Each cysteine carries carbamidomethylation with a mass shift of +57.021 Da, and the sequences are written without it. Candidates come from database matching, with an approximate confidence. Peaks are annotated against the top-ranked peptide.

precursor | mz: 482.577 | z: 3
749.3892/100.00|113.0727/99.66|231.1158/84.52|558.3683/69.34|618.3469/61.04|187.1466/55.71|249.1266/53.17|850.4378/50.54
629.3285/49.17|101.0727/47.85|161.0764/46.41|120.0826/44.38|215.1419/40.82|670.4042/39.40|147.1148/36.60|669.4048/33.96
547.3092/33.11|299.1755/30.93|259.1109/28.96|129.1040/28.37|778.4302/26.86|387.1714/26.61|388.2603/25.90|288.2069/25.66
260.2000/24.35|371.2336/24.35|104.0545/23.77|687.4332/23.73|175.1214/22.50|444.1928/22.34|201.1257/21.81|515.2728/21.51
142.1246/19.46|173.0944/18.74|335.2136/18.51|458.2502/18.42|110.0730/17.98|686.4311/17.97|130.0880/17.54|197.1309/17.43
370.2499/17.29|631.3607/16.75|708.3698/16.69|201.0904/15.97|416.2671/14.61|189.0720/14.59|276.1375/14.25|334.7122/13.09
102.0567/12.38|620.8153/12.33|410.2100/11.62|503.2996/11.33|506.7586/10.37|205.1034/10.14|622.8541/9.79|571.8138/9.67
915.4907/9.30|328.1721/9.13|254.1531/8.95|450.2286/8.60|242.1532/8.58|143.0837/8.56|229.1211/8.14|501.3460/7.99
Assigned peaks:
175.1214,y1 +R
288.2069,y2 +L
503.2996,y4 +QS
631.3607,y5 +Q
778.4302,y6 +F
915.4907,y7 +H
458.2502,y7 2+
515.2728,y8 2+ +N
571.8138,y9 2+ +I
629.3285,y10 2+ +D
189.0720,b2 +GM
506.7586,y8-NH3 2+
620.8153,y10-NH3 2+
161.0764,a2
101.0727,Imm-Q
104.0545,Imm-M
110.0730,Imm-H
120.0826,Imm-F
Sequence: GMDINHFQQSLR [firm]
Matched intensity: 25% | Cleavages seen: 9 of 11 | Species: Carnobacterium maltaromaticum | Order not shown by the fragments: G1-M2, Q9-S10

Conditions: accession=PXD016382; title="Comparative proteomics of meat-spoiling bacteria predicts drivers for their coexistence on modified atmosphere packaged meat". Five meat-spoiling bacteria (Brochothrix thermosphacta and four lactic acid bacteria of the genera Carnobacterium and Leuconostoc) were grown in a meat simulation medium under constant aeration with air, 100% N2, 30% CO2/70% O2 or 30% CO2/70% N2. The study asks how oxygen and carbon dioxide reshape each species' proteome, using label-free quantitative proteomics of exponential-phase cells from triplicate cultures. Enzymatic digestion was performed using trypsin. Mass spectrometer: Q Exactive HF-X. Fragmentation method: HCD.